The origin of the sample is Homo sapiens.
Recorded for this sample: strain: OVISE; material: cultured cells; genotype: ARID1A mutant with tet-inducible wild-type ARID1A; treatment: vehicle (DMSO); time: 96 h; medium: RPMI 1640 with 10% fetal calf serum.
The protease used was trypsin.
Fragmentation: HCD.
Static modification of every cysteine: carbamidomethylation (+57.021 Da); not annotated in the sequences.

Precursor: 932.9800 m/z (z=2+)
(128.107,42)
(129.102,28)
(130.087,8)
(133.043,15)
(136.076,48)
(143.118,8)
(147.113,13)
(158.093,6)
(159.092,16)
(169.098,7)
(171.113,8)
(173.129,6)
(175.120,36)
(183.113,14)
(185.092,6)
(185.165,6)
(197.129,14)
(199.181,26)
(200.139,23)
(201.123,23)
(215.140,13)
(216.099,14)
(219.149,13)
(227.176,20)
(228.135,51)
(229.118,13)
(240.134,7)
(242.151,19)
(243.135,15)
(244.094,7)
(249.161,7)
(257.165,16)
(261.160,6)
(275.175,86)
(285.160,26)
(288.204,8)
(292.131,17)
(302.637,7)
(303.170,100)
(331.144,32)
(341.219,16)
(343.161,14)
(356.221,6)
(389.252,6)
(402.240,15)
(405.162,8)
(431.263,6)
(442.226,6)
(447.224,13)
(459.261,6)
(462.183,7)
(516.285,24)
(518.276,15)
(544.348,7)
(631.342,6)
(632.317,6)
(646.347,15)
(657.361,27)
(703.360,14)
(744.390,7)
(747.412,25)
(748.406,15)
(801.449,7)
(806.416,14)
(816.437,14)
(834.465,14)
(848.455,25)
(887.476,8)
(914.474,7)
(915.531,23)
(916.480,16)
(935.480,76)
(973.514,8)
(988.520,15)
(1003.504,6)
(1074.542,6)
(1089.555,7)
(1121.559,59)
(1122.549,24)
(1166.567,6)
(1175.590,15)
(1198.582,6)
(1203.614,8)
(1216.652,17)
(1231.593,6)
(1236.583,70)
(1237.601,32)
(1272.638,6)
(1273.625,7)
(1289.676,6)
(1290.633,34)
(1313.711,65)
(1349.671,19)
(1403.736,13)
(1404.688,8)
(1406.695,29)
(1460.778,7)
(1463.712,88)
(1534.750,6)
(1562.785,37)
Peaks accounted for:
175.120	y1
288.204	y2
389.252	y3
646.347	y5
848.455	y7
935.480	y8
1121.559	y9
1236.583	y10
1349.671	y11
1406.695	y12
1463.712	y13
1562.785	y14
303.170	b2
402.240	b3
459.261	b4
516.285	b5
744.390	b7
158.093	y1-NH3
285.160	b2-H2O
128.107	a1
275.175	a2
431.263	a4
143.118	GL-CO internal
171.113	GL internal
197.129	TL-H2O internal
201.123	LD-CO internal
215.140	TL internal
228.135	GGL internal
229.118	LD internal
343.161	GGLD internal
159.092	imm W
ID: [Acetyl]-LFVGGLDWSTTQETLR 99%
Molecular formula: C84H129N21O27 | Precursor neutral mass: 1863.945 Da